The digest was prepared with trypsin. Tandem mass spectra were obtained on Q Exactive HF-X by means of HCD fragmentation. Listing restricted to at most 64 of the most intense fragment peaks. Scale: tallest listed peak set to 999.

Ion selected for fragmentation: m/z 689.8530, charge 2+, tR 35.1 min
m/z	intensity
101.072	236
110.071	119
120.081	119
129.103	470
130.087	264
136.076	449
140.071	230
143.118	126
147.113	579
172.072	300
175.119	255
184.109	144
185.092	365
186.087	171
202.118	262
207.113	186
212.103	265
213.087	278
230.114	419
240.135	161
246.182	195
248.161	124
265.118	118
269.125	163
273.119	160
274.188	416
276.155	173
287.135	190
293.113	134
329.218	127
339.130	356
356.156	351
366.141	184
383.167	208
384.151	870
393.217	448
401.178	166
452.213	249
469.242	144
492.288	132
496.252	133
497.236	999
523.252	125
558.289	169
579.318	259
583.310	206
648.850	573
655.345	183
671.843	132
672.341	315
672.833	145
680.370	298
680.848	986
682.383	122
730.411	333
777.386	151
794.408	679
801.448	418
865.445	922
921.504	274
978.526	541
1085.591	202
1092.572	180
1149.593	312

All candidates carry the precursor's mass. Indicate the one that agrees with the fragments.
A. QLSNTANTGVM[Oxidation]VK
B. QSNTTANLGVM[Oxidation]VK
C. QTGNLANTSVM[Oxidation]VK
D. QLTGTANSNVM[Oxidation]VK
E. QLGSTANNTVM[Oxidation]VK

C = QTGNLANTSVM[Oxidation]VK. In terms of matched b and y ions, the counts are 4 for A, 4 for B, 14 for C, 4 for D and 6 for E.

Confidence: 99%
Peak labels: 101.07 a1, 129.10 y1-H2O, 130.09 y1-NH3, 147.11 y1, 172.07 int(GN), 186.09 int(AN), 202.12 a2, 212.10 b2-H2O, 213.09 b2-NH3, 230.11 b2, 246.18 y2, 269.13 b3-H2O, 273.12 int(TGN), 287.14 b3, 329.22 y3-CH4SO, 383.17 b4-H2O, 384.15 b4-NH3, 393.22 y3, 401.18 b4, 492.29 y4, 496.25 b5-H2O, 497.24 b5-NH3, 579.32 y5, 680.37 y6, 680.85 p-H2O++, 730.41 y7-CH4SO, 777.39 y7-NH3, 794.41 y7, 801.45 y8-CH4SO, 865.45 y8, 978.53 y9, 1085.59 y11-CH4SO, 1092.57 y10, 1149.59 y11